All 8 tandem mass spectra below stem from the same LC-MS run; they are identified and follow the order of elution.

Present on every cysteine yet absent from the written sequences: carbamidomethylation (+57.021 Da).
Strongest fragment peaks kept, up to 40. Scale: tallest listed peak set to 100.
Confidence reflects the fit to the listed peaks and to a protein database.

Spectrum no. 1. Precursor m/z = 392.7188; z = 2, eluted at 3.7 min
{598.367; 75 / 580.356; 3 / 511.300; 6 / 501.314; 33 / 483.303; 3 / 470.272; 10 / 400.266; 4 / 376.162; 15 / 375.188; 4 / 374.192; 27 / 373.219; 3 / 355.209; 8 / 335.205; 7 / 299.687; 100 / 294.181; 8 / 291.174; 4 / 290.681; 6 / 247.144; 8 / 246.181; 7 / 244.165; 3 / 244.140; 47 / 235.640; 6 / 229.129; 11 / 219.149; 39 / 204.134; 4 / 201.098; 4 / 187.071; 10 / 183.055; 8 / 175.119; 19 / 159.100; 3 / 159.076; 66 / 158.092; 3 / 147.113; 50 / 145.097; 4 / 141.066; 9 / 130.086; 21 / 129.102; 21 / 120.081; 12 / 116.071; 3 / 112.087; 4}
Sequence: DAPTRPK - near certain
Ions assigned:
{598.367; 75 "y5" / 580.356; 3 "y5-H2O" / 511.300; 6 "?" / 501.314; 33 "y4" / 483.303; 3 "y4-H2O" / 470.272; 10 "?" / 400.266; 4 "y3" / 376.162; 15 "?" / 375.188; 4 "?" / 374.192; 27 "?" / 373.219; 3 "?" / 355.209; 8 "int PTR" / 335.205; 7 "y6++" / 299.687; 100 "y5++" / 294.181; 8 "?" / 291.174; 4 "y5-NH3++" / 290.681; 6 "y5-H2O++" / 247.144; 8 "?" / 246.181; 7 "?" / 244.165; 3 "y2" / 244.140; 47 "?" / 235.640; 6 "?" / 229.129; 11 "?" / 219.149; 39 "?" / 204.134; 4 "?" / 201.098; 4 "?" / 187.071; 10 "b2" / 183.055; 8 "?" / 175.119; 19 "?" / 159.100; 3 "?" / 159.076; 66 "a2" / 158.092; 3 "?" / 147.113; 50 "y1" / 145.097; 4 "?" / 141.066; 9 "?" / 130.086; 21 "y1-NH3" / 129.102; 21 "y1-H2O" / 120.081; 12 "?" / 116.071; 3 "?" / 112.087; 4 "imm(R-NH3)"}

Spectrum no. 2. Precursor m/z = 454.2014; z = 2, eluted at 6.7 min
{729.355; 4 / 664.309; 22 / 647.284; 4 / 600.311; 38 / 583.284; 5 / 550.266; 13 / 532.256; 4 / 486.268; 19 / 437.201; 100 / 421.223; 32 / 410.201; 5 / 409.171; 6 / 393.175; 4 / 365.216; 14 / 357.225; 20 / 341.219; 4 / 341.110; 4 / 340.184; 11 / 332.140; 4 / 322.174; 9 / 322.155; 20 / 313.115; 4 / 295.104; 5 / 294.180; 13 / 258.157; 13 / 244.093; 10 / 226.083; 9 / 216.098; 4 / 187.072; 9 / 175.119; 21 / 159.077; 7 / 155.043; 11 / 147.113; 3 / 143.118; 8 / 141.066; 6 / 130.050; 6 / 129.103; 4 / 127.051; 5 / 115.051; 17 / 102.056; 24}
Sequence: GGENEVM(+15.99)R - near certain
Ions assigned:
{729.355; 4 "y6-CH4SO" / 664.309; 22 "y5" / 647.284; 4 "y5-NH3" / 600.311; 38 "y5-CH4SO" / 583.284; 5 "?" / 550.266; 13 "y4" / 532.256; 4 "y4-H2O" / 486.268; 19 "y4-CH4SO" / 437.201; 100 "?" / 421.223; 32 "y3" / 410.201; 5 "?" / 409.171; 6 "?" / 393.175; 4 "?" / 365.216; 14 "?" / 357.225; 20 "y3-CH4SO" / 341.219; 4 "?" / 341.110; 4 "b4-NH3" / 340.184; 11 "?" / 332.140; 4 "?" / 322.174; 9 "?" / 322.155; 20 "y2" / 313.115; 4 "?" / 295.104; 5 "?" / 294.180; 13 "?" / 258.157; 13 "y2-CH4SO" / 244.093; 10 "b3" / 226.083; 9 "b3-H2O" / 216.098; 4 "a3" / 187.072; 9 "?" / 175.119; 21 "y1" / 159.077; 7 "?" / 155.043; 11 "?" / 147.113; 3 "?" / 143.118; 8 "?" / 141.066; 6 "?" / 130.050; 6 "?" / 129.103; 4 "?" / 127.051; 5 "?" / 115.051; 17 "b2" / 102.056; 24 "imm(E)"}

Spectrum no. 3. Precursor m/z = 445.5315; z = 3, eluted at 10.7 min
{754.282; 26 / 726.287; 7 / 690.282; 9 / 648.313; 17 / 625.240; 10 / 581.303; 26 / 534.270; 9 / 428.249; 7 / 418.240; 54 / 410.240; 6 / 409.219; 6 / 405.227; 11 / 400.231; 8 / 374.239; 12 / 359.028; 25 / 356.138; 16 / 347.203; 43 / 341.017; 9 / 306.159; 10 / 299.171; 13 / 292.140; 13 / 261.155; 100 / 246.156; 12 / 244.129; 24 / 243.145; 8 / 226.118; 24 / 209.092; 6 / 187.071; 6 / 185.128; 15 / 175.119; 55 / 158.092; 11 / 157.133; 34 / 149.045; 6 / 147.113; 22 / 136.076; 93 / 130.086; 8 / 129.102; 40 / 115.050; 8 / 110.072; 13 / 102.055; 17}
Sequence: M(+15.99)AHPDGEYATAR - near certain
Ions assigned:
{754.282; 26 "b7" / 726.287; 7 "a7" / 690.282; 9 "b7-CH4SO" / 648.313; 17 "?" / 625.240; 10 "b6" / 581.303; 26 "y5" / 534.270; 9 "?" / 428.249; 7 "?" / 418.240; 54 "y4" / 410.240; 6 "?" / 409.219; 6 "?" / 405.227; 11 "?" / 400.231; 8 "y4-H2O" / 374.239; 12 "?" / 359.028; 25 "?" / 356.138; 16 "b3" / 347.203; 43 "y3" / 341.017; 9 "?" / 306.159; 10 "?" / 299.171; 13 "?" / 292.140; 13 "b3-CH4SO" / 261.155; 100 "?" / 246.156; 12 "y2" / 244.129; 24 "int ATA" / 243.145; 8 "?" / 226.118; 24 "int ATA-H2O" / 209.092; 6 "?" / 187.071; 6 "int GE" / 185.128; 15 "?" / 175.119; 55 "y1" / 158.092; 11 "y1-NH3" / 157.133; 34 "?" / 149.045; 6 "?" / 147.113; 22 "?" / 136.076; 93 "imm(Y)" / 130.086; 8 "?" / 129.102; 40 "?" / 115.050; 8 "?" / 110.072; 13 "imm(H)" / 102.055; 17 "imm(E)"}

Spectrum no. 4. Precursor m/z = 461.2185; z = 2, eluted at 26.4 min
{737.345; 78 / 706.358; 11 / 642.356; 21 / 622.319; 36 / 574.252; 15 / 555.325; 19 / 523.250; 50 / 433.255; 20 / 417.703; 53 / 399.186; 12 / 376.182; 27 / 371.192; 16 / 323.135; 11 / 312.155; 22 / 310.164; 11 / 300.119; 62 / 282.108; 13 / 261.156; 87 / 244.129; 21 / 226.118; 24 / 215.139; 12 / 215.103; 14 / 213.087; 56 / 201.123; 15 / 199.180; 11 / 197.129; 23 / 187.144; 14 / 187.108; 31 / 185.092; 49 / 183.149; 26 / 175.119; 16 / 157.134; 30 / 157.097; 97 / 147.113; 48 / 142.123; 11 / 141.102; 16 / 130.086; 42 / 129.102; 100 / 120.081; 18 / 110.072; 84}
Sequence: SPDVFDNK - near certain
Ions assigned:
{737.345; 78 "y6" / 706.358; 11 "?" / 642.356; 21 "?" / 622.319; 36 "y5" / 574.252; 15 "int PDVFD" / 555.325; 19 "?" / 523.250; 50 "y4" / 433.255; 20 "?" / 417.703; 53 "y7++" / 399.186; 12 "b4" / 376.182; 27 "y3" / 371.192; 16 "a4" / 323.135; 11 "?" / 312.155; 22 "int PDV" / 310.164; 11 "?" / 300.119; 62 "b3" / 282.108; 13 "b3-H2O" / 261.156; 87 "y2" / 244.129; 21 "y2-NH3" / 226.118; 24 "?" / 215.139; 12 "?" / 215.103; 14 "int DV" / 213.087; 56 "int PD" / 201.123; 15 "?" / 199.180; 11 "?" / 197.129; 23 "?" / 187.144; 14 "?" / 187.108; 31 "int DV-CO" / 185.092; 49 "b2" / 183.149; 26 "?" / 175.119; 16 "?" / 157.134; 30 "?" / 157.097; 97 "a2" / 147.113; 48 "y1" / 142.123; 11 "?" / 141.102; 16 "?" / 130.086; 42 "y1-NH3" / 129.102; 100 "y1-H2O" / 120.081; 18 "imm(F)" / 110.072; 84 "?"}

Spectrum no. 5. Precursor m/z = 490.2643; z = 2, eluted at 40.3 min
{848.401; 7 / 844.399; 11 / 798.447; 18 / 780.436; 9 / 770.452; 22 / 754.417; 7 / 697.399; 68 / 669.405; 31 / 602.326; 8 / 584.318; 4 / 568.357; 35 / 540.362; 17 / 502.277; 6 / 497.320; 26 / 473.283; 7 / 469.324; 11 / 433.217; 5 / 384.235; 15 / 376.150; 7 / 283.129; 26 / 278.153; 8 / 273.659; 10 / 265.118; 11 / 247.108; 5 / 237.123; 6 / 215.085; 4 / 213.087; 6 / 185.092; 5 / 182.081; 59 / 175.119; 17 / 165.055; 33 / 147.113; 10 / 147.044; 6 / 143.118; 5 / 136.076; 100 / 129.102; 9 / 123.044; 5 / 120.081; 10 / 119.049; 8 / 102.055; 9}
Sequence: YTLEINAR - near certain
Ions assigned:
{848.401; 7 "?" / 844.399; 11 "?" / 798.447; 18 "y7-H2O" / 780.436; 9 "?" / 770.452; 22 "?" / 754.417; 7 "?" / 697.399; 68 "y6-H2O" / 669.405; 31 "?" / 602.326; 8 "y5" / 584.318; 4 "y5-H2O" / 568.357; 35 "?" / 540.362; 17 "?" / 502.277; 6 "?" / 497.320; 26 "?" / 473.283; 7 "y4" / 469.324; 11 "?" / 433.217; 5 "?" / 384.235; 15 "?" / 376.150; 7 "?" / 283.129; 26 "?" / 278.153; 8 "?" / 273.659; 10 "?" / 265.118; 11 "b2" / 247.108; 5 "b2-H2O" / 237.123; 6 "a2" / 215.085; 4 "?" / 213.087; 6 "?" / 185.092; 5 "?" / 182.081; 59 "?" / 175.119; 17 "y1" / 165.055; 33 "?" / 147.113; 10 "?" / 147.044; 6 "?" / 143.118; 5 "?" / 136.076; 100 "imm(Y)" / 129.102; 9 "?" / 123.044; 5 "?" / 120.081; 10 "?" / 119.049; 8 "?" / 102.055; 9 "imm(E)"}

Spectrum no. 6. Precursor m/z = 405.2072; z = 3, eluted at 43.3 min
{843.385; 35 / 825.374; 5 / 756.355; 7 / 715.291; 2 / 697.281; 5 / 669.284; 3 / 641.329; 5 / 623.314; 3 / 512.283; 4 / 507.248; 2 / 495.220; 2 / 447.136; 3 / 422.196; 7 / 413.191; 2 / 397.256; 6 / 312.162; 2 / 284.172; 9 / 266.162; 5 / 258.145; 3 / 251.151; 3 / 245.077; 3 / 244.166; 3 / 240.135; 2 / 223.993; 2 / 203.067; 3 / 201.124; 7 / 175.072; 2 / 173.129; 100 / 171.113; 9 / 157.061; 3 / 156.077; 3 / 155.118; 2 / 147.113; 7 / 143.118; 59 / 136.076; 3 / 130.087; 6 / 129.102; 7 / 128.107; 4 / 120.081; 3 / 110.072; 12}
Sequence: SLGLSDEDLHK - near certain
Ions assigned:
{843.385; 35 "y7" / 825.374; 5 "y7-H2O" / 756.355; 7 "y6" / 715.291; 2 "?" / 697.281; 5 "?" / 669.284; 3 "?" / 641.329; 5 "y5" / 623.314; 3 "y5-H2O" / 512.283; 4 "y4" / 507.248; 2 "y9++" / 495.220; 2 "int EDLH" / 447.136; 3 "int SDED" / 422.196; 7 "y7++" / 413.191; 2 "y7-H2O++" / 397.256; 6 "y3" / 312.162; 2 "y5-H2O++" / 284.172; 9 "y2" / 266.162; 5 "y2-H2O" / 258.145; 3 "b3" / 251.151; 3 "int LH" / 245.077; 3 "int DE" / 244.166; 3 "?" / 240.135; 2 "b3-H2O" / 223.993; 2 "?" / 203.067; 3 "int SD" / 201.124; 7 "b2" / 175.072; 2 "int SD-CO" / 173.129; 100 "a2" / 171.113; 9 "int LG" / 157.061; 3 "?" / 156.077; 3 "?" / 155.118; 2 "?" / 147.113; 7 "y1" / 143.118; 59 "int LG-CO" / 136.076; 3 "?" / 130.087; 6 "y1-NH3" / 129.102; 7 "y1-H2O" / 128.107; 4 "?" / 120.081; 3 "?" / 110.072; 12 "imm(H)"}

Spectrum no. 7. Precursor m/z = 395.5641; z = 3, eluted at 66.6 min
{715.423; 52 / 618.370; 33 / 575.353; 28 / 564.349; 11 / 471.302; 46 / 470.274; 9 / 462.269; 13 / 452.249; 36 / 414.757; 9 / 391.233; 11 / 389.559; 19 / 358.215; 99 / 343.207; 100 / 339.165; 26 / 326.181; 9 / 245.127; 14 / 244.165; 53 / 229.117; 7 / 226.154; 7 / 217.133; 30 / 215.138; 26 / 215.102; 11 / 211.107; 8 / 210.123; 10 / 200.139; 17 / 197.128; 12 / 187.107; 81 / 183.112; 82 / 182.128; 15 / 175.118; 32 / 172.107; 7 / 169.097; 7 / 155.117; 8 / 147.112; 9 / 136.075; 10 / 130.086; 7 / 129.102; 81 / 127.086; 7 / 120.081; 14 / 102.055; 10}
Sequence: QVEIPFKPAR - near certain
Ions assigned:
{715.423; 52 "y6" / 618.370; 33 "y5" / 575.353; 28 "?" / 564.349; 11 "?" / 471.302; 46 "y4" / 470.274; 9 "int PFKP" / 462.269; 13 "?" / 452.249; 36 "b4-H2O" / 414.757; 9 "y7++" / 391.233; 11 "?" / 389.559; 19 "precursor-H2O+++" / 358.215; 99 "y6++" / 343.207; 100 "y3" / 339.165; 26 "b3-H2O" / 326.181; 9 "y3-NH3" / 245.127; 14 "int PF" / 244.165; 53 "?" / 229.117; 7 "int VE" / 226.154; 7 "int KP" / 217.133; 30 "int PF-CO" / 215.138; 26 "?" / 215.102; 11 "?" / 211.107; 8 "b2-NH3" / 210.123; 10 "b2-H2O" / 200.139; 17 "a2" / 197.128; 12 "?" / 187.107; 81 "?" / 183.112; 82 "?" / 182.128; 15 "?" / 175.118; 32 "y1" / 172.107; 7 "y3++" / 169.097; 7 "int PA" / 155.117; 8 "?" / 147.112; 9 "?" / 136.075; 10 "?" / 130.086; 7 "?" / 129.102; 81 "?" / 127.086; 7 "?" / 120.081; 14 "imm(F)" / 102.055; 10 "imm(E)"}

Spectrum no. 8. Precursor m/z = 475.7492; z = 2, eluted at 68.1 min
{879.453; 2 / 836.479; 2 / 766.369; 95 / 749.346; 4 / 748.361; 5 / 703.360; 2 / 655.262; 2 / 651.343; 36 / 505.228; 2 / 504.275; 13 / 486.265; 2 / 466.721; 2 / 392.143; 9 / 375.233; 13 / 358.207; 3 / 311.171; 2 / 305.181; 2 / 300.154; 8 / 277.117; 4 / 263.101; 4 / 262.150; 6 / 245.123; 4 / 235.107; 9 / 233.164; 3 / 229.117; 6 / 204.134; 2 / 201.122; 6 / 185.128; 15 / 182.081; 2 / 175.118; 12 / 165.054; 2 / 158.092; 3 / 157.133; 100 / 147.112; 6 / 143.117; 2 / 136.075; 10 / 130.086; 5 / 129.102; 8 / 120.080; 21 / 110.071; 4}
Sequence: AIDFEISR - near certain
Ions assigned:
{879.453; 2 "y7" / 836.479; 2 "?" / 766.369; 95 "y6" / 749.346; 4 "y6-NH3" / 748.361; 5 "y6-H2O" / 703.360; 2 "?" / 655.262; 2 "?" / 651.343; 36 "y5" / 505.228; 2 "int IDFE" / 504.275; 13 "y4" / 486.265; 2 "y4-H2O" / 466.721; 2 "?" / 392.143; 9 "int DFE" / 375.233; 13 "y3" / 358.207; 3 "y3-NH3" / 311.171; 2 "?" / 305.181; 2 "?" / 300.154; 8 "b3" / 277.117; 4 "int FE" / 263.101; 4 "int DF" / 262.150; 6 "y2" / 245.123; 4 "y2-NH3" / 235.107; 9 "int DF-CO" / 233.164; 3 "?" / 229.117; 6 "int ID" / 204.134; 2 "?" / 201.122; 6 "int IS" / 185.128; 15 "b2" / 182.081; 2 "?" / 175.118; 12 "y1" / 165.054; 2 "?" / 158.092; 3 "y1-NH3" / 157.133; 100 "a2" / 147.112; 6 "?" / 143.117; 2 "?" / 136.075; 10 "?" / 130.086; 5 "?" / 129.102; 8 "?" / 120.080; 21 "imm(F)" / 110.071; 4 "?"}

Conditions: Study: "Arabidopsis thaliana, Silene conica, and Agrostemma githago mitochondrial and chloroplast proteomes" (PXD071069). The study asks how loss of mitochondrial tRNA and ribosomal protein genes has reshaped the mitochondrial translation machinery, by comparing proteomes of purified mitochondria, purified chloroplasts and total leaf tissue across flowering plants with different mitochondrial gene content. Two biological replicates were taken per species and sample type. This subset holds the Arabidopsis thaliana purified chloroplast replicates. Experimental condition: organism: Arabidopsis thaliana; strain: Col-0; material: purified chloroplasts from rosette leaves; time: about 9 weeks after sowing; medium: potting mix, short day (10 h light); extract: PreOmics iST lysis, S-trap tryptic digest. Proteolysis: trypsin. Acquisition details: instrument Q Exactive HF, fragmentation HCD.